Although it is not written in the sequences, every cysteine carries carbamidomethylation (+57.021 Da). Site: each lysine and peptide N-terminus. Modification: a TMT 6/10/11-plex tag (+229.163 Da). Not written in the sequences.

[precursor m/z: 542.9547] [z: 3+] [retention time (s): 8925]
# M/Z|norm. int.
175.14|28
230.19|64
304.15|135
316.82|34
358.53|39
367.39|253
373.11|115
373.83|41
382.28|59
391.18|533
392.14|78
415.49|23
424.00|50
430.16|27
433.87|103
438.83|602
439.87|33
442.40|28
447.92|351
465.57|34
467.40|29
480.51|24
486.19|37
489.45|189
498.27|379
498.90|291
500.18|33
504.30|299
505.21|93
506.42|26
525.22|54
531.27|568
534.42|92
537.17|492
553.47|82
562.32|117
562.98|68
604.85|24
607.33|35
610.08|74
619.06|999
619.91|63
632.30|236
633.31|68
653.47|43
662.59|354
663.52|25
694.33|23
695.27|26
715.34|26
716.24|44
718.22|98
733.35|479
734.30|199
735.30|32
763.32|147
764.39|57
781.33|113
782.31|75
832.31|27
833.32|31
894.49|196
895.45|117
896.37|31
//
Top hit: DVYSSITQLSER
Estimated confidence: 0.99
Calculated mass: 1625.8464 Da | Precursor error: -2.5 ppm | Bond coverage: 9 of 11 | Observed mass: 1625.842 Da
Fragment ions:
175.14,y1
304.15,y2
367.39,y6++
373.11,y3-H2O
391.18,y3
392.14,y3 isotope
438.83,b6-H2O++
447.92,b6++
467.40,y8++
489.45,b7-H2O++
498.27,b7++
504.30,y4
505.21,y4 isotope
537.17,precursor-H2O+++
553.47,b8-H2O++
562.32,b8++
607.33,b3
619.06,b9++
632.30,y5
633.31,y5 isotope
662.59,b10++
694.33,b4
715.34,y6-H2O
733.35,y6
734.30,y6 isotope
763.32,b5-H2O
764.39,b5-H2O isotope
781.33,b5
894.49,b6
895.45,b6 isotope

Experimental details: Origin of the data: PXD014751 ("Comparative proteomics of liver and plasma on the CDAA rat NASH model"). The sample is from Rattus norvegicus. Recorded for this sample: strain: Han Wistar (RjHan:WI); time: 12 weeks on diet; diet: CDAA and CSAA animals mixed in one TMT plex. Digestion of the proteins employed trypsin. Instrument and fragmentation method: Orbitrap Fusion Lumos, CID. Fragments were measured at unit resolution, so match them within 0.5 m/z.